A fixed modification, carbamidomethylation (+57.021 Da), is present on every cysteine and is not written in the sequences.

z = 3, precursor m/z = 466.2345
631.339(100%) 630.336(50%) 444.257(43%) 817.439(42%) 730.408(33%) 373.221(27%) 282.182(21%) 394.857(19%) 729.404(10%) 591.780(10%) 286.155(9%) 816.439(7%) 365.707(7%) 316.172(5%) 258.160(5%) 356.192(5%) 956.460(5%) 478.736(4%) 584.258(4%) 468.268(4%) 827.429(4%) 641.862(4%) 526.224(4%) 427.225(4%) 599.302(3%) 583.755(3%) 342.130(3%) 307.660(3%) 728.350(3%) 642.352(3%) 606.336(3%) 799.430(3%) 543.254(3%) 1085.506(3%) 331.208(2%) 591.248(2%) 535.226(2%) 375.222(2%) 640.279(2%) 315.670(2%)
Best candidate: LTPEDLEMHVGR, probability 90%
Modifications: none
Chemical formula: C59H97N17O20S
Precursor error: +0.0 ppm
Share of listed intensity explained: 12%
Cleavages seen: 7 of 11
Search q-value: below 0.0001
Source protein: Methyltransferase, RsmB/NOP family (MXAN_2578, Q1D976)
Protein positions: 373-384
Organism: Myxococcus xanthus
Observed mass: 1395.682 Da
Residues the ladder does not order: L1-T2, D5-L6, V10-R12
Interpreted peaks:
| m/z | ion |
|---|---|
| 331.208 | y(3) |
| 394.857 | y(10)+++ |
| 468.268 | y(4) |
| 478.736 | y(8)++ |
| 543.254 | y(9)++ |
| 591.780 | y(10)++ |
| 599.302 | y(5) |
| 728.350 | y(6) |
| 956.460 | y(8) |
| 1085.506 | y(9) |
Likely also present: LSVWAPTR, 2+, precursor 465.26. Ions: y(3) 373.221, y(4) 444.257, y(5) 630.336, y(6) 729.404, y(7) 816.439

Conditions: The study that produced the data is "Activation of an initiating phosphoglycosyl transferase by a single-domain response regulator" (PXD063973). Sample organism: Myxococcus xanthus DK 1622. Experimental condition: strain: DK1622 background; material: cells. The proteins underwent trypsin digestion. Instrument and fragmentation method: Orbitrap Exploris 480, HCD.